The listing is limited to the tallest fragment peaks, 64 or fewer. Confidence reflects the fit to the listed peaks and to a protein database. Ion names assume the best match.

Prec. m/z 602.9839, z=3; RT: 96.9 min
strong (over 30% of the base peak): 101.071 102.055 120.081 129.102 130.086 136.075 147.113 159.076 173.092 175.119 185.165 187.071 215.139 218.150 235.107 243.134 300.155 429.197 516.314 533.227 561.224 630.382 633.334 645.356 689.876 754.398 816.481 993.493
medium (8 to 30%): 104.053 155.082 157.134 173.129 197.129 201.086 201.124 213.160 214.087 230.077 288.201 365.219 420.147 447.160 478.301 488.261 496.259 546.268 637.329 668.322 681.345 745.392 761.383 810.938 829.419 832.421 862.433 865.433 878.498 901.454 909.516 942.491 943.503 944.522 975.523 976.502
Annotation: 147.113: y1 +K, 218.150: y2 +A, 365.219: y3 +F, 478.301: y4 +I, 633.334: y11^2, 689.876: y12^2 +I, 754.398: y13^2 +E, 810.938: y14^2 +L, 187.071: b2 +DA, 300.155: b3 +L, 429.197: b4 +E, 129.102: y1-H2O, 130.086: y1-NH3, 201.124: y2-NH3, 745.392: y13-H2O^2, 159.076: a2, 101.071: immonium Q, 102.055: immonium E, 120.081: immonium F, 136.075: immonium Y
Matches:
* DALEIGYQARPDIFAK	secure, 99%
Modifications: none | Chemical formula: C82H127N21O25 | Theoretical neutral mass: 1805.9312 Da | Precursor mass error: -0.7 ppm | Share of listed intensity explained: 46% | Bond coverage: 8 of 15 | Stretches of unproven order: D1-A2, G6-D12

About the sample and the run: Cleavage enzyme: trypsin. Acquisition details: instrument Orbitrap Exploris 480, fragmentation HCD.